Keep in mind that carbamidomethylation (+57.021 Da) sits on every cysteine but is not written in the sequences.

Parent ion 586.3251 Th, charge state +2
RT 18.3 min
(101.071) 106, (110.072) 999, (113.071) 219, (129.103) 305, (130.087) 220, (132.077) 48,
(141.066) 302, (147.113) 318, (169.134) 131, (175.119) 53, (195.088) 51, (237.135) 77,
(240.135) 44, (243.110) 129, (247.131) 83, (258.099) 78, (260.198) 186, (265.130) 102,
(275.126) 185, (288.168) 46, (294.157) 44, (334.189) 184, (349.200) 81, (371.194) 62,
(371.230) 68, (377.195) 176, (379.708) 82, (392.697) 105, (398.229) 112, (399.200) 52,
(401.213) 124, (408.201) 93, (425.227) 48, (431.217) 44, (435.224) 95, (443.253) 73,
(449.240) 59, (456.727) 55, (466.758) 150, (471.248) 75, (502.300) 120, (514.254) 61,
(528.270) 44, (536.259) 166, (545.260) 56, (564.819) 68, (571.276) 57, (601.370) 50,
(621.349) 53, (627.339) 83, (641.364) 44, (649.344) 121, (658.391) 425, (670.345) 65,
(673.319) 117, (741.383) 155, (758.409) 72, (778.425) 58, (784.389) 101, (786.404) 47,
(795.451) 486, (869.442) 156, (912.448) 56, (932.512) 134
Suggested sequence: (+43.01)-PVHHGVNQLK
Match probability: 99%
Precursor mass error: +8.4 ppm
Cleavages seen: 9 of 9
Protein's organism: Homo sapiens
Residues the ladder does not order: none
Fragment ions:
ion	m/z
immonium Q	101.071
immonium H	110.072
a1	113.071
y1-H2O	129.103
y1-NH3	130.087
b1	141.066
y1	147.113
HG internal	195.088
VH internal	237.135
b2	240.135
NQ internal	243.110
HH-CO internal	247.131
y2	260.198
HH internal	275.126
HGV internal	294.157
a3	349.200
y3-NH3	371.230
b3	377.195
b7++	392.697
y7++	398.229
GVNQ internal	399.200
HGVN internal	408.201
VHHG internal	431.217
b8++	456.727
y8++	466.758
y4	502.300
b4	514.254
b5	571.276
y5	601.370
y6-NH3	641.364
y6	658.391
b6	670.345
y7-NH3	778.425
b7	784.389
y7	795.451
b8	912.448
y8	932.512

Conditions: The biological material was derived from Homo sapiens. Experimental condition: clinical group: histologically normal; time: adult; material: CD4+ T cells; extract: basic reversed-phase peptide fractionation; method: basic reversed-phase fractionation, LTQ Orbitrap Velos; fraction: 14. Enzyme: trypsin. The peptide ions were fragmented by HCD.